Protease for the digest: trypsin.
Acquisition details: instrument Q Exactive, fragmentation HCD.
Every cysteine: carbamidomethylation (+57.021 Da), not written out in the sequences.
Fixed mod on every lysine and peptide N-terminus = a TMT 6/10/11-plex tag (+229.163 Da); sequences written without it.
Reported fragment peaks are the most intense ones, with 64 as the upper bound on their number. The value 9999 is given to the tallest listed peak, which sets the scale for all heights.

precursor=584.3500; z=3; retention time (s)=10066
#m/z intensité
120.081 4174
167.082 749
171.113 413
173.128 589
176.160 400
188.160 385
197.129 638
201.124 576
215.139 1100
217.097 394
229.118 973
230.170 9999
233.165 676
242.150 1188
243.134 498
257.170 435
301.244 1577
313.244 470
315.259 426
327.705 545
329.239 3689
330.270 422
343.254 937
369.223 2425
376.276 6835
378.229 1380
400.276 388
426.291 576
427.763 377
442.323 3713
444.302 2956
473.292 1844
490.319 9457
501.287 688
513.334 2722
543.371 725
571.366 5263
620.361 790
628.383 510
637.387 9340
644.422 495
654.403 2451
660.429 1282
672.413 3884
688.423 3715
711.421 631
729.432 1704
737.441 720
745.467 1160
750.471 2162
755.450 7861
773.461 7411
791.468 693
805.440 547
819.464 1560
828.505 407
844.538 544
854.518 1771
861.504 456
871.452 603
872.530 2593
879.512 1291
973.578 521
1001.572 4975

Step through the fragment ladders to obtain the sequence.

The precursor ion at m/z 584.3500 carries charge 3+, so its neutral mass is 1750.028 Da.

Series: y; read from: C-terminus; start: water plus a proton (19.018):
y1 376.276: +357.258 = K(+229.16)
y2 490.319: +114.043 = N
y3 637.387: +147.068 = F
y4 750.471: +113.084 = L/I
y5 879.512: +129.041 = E
Step from the last y ion to MH+: 871.52 = residues left unassigned

b series (read from the N-terminus; start 1.007, a proton):
b1 329.239: +328.232 = V with the terminal +229.16
b2 442.323: +113.084 = L/I
b3 571.366: +129.043 = E
b4 672.413: +101.047 = T
b5 773.461: +101.048 = T
b6 872.530: +99.069 = V
b7 1001.572: +129.042 = E

It matches VLETTVEIFNK, which is 1750.028 Da by calculation. Caveat: nothing in these steps tells L from I.

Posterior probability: 99%
Marked peaks:
| m/z | ion |
|---|---|
| 376.28 | y1 |
| 490.32 | y2 |
| 637.39 | y3 |
| 750.47 | y4 |
| 879.51 | y5 |
| 329.24 | b1 |
| 442.32 | b2 |
| 571.37 | b3 |
| 672.41 | b4 |
| 773.46 | b5 |
| 872.53 | b6 |
| 1001.57 | b7 |
| 473.29 | y2-NH3 |
| 620.36 | y3-NH3 |
| 861.50 | y5-H2O |
| 654.40 | b4-H2O |
| 755.45 | b5-H2O |
| 854.52 | b6-H2O |
| 301.24 | a1 |
| 543.37 | a3 |
| 644.42 | a4 |
| 745.47 | a5 |
| 844.54 | a6 |
| 973.58 | a7 |
| 173.13 | int TV-CO |
| 201.12 | int TV |
| 215.14 | int LE-CO |
| 229.12 | int VE |
| 243.13 | int LE |
| 120.08 | imm(F) |
| 230.17 | tag ion |